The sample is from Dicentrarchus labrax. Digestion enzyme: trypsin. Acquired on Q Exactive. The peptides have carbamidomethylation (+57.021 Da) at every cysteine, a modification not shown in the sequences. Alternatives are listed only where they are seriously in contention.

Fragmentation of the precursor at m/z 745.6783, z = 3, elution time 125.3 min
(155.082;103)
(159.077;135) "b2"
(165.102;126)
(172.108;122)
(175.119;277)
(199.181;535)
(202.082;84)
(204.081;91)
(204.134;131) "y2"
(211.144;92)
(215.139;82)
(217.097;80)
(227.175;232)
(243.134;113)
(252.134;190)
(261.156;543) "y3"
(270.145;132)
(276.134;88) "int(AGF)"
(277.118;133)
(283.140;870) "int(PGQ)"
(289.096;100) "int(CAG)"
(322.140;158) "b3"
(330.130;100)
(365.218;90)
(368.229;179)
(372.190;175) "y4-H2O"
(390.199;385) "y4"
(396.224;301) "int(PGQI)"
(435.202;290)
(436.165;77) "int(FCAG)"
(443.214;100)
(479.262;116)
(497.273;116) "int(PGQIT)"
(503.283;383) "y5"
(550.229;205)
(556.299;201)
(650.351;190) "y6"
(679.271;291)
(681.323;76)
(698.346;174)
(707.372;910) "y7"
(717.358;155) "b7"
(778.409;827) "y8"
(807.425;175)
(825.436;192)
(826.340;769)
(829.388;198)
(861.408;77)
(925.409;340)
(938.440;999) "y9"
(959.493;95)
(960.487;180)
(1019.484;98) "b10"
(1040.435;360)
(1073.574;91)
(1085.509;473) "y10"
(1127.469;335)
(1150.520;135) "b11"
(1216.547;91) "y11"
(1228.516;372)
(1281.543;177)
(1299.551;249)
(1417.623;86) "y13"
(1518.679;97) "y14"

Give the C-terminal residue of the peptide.
Residue: lysine (K).

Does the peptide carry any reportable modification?
No, none.

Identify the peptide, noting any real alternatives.
#1 SAYPGQITSNMFCAGFLEGGK [very strong]

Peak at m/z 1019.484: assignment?
Assignment for m/z 1019.484: b10, i.e. the first 10 residues (SAYPGQITSN), charge 1+.

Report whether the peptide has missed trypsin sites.
Zero.

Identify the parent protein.
trypsin (LOC127366573, A0A8C4F9G2), residues 174 to 194; the same sequence is also encoded elsewhere (other genes: 1).